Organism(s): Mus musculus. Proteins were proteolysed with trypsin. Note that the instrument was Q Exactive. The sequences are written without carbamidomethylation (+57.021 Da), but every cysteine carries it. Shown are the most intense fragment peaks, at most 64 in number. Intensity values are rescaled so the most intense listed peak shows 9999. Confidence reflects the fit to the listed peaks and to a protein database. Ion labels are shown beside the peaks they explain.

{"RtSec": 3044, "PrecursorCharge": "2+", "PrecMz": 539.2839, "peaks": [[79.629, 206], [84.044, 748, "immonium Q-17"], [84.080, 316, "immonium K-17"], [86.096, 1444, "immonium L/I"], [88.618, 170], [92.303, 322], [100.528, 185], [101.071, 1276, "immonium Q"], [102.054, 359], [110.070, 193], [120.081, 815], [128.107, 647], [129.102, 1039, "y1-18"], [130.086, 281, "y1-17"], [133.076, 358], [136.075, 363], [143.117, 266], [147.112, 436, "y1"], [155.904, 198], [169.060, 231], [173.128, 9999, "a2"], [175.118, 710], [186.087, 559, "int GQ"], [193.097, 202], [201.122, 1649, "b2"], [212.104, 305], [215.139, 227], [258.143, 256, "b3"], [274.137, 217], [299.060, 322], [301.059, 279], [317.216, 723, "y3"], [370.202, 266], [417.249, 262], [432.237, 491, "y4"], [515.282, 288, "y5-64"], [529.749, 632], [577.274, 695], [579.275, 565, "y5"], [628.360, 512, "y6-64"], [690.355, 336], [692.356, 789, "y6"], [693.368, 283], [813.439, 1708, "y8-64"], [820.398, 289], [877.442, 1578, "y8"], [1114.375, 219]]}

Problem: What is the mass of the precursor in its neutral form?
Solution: 1076.553 Da = 2 × (m/z − 1.00728).

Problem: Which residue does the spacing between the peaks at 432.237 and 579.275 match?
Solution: The spacing of 147.038 matches methionine (M) with oxidation, whose residue mass is 147.035.

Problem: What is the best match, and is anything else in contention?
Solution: TVGQLM[+15.9949]DGLK 99%